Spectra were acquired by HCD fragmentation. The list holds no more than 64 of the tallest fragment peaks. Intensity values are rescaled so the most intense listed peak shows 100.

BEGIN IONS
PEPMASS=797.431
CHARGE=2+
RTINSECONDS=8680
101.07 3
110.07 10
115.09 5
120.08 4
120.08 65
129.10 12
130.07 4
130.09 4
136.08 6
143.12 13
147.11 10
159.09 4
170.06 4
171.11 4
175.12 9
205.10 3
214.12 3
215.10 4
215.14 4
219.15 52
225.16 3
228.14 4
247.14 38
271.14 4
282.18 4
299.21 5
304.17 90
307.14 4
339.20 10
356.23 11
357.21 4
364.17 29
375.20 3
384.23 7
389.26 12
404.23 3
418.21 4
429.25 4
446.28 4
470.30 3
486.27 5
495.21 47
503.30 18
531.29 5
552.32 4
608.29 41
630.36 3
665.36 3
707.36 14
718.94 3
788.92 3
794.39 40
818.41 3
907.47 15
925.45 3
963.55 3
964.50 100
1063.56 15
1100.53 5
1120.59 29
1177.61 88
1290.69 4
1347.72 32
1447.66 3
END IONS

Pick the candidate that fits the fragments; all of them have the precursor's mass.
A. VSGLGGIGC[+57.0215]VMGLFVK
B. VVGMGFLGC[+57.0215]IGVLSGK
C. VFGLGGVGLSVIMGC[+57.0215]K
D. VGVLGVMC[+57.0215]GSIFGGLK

C, VFGLGGVGLSVIMGC[+57.0215]K. Ion types: b and y; matched: 2 for A, 1 for B, 18 for C and 1 for D.

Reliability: very high
Fragment annotation: y1 at 147.11 | y2 at 307.14 | y3 at 364.17 | y4 at 495.21 | y5 at 608.29 | y6 at 707.36 | y7 at 794.39 | y8 at 907.47 | y9 at 964.50 | y10 at 1063.56 | y11 at 1120.59 | y12 at 1177.61 | y13 at 1290.69 | y14 at 1347.72 | b2 at 247.14 | b3 at 304.17 | b6 at 531.29 | b7 at 630.36 | y1-H2O at 129.10 | y1-NH3 at 130.09 | y14-H2O^2 at 665.36 | a2 at 219.15 | a6 at 503.30 | precursor-NH3^2 at 788.92 | int. GL-CO at 143.12 | int. GL at 171.11 | int. FG at 205.10 | int. GGV at 214.12 | int. GLG at 228.14 | int. GGVG at 271.14 | int. VGLS at 357.21 | int. FGLG at 375.20 | immonium F at 120.08